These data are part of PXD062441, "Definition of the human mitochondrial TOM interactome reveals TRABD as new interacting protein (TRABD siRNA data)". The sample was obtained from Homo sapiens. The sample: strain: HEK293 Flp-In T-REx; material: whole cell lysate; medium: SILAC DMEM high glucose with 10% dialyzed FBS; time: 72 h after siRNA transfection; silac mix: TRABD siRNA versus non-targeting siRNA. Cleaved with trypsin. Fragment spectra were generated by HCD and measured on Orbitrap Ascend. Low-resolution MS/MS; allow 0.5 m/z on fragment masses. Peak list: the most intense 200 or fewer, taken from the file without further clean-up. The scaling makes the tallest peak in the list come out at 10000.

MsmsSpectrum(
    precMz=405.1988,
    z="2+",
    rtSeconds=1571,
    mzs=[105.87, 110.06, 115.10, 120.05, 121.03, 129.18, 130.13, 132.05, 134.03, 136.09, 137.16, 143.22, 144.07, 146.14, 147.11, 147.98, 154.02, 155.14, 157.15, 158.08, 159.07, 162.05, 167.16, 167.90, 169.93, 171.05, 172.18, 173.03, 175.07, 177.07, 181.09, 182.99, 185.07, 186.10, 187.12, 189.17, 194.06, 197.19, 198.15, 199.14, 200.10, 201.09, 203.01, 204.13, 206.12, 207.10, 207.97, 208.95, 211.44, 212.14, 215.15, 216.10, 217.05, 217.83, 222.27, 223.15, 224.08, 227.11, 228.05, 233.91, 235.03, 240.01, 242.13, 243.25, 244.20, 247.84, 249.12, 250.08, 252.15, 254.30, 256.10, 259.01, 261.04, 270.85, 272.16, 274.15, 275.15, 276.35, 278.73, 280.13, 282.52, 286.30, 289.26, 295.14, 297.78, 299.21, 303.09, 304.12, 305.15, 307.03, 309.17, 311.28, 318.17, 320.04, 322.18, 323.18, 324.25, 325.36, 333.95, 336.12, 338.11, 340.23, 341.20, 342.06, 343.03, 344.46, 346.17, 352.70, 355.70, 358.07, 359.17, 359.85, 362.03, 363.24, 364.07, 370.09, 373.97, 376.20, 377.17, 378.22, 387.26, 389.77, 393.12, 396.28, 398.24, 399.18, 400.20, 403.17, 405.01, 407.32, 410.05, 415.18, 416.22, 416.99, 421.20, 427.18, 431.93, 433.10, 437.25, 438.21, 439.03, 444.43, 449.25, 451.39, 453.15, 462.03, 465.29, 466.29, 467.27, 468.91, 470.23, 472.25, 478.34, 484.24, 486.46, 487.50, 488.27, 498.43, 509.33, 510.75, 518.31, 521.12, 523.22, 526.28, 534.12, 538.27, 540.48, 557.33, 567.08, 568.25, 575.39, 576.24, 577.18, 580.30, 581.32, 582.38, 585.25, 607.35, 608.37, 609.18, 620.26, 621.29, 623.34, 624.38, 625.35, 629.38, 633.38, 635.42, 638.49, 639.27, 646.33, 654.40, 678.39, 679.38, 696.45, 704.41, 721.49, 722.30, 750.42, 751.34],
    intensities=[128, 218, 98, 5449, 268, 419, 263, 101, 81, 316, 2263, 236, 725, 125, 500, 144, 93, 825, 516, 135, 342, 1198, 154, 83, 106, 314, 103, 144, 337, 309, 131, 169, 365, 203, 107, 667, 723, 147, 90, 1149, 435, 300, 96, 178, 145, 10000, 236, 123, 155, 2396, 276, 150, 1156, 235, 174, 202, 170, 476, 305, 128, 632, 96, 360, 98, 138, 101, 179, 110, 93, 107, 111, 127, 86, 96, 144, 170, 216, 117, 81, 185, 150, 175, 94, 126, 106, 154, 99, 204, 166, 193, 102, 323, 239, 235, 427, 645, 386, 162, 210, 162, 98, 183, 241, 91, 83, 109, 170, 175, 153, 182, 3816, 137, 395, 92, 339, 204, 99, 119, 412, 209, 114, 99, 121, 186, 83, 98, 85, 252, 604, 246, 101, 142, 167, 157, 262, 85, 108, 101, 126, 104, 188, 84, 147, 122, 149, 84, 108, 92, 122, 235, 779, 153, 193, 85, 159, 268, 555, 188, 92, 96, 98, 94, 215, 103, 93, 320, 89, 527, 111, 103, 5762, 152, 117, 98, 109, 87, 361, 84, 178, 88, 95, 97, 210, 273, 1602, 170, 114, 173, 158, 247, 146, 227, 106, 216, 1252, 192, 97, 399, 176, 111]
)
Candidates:
1. SFSEFGK[Label:13C(6)15N(2)] (firm, 99%)
Elemental formula: C31[13C]6H52N6[15N]2O12; Monoisotopic mass: 808.3847 Da; Source protein: Heterogeneous nuclear ribonucleoprotein R (HNRNPR, O43390); Location: 360-366; Measured neutral mass: 808.383 Da; Order taken from the database: none
Marked peaks: 120.05 is F immonium, 137.16 is y1-H2O, 155.14 is y1, 207.10 is a2, 212.14 is y2, 217.05 is b2-H2O, 235.03 is b2, 304.12 is b3-H2O, 322.18 is b3, 341.20 is y3-H2O, 359.17 is y3, 470.23 is y4-H2O, 488.27 is y4, 575.39 is y5, 576.24 is y5 iso1, 722.30 is y6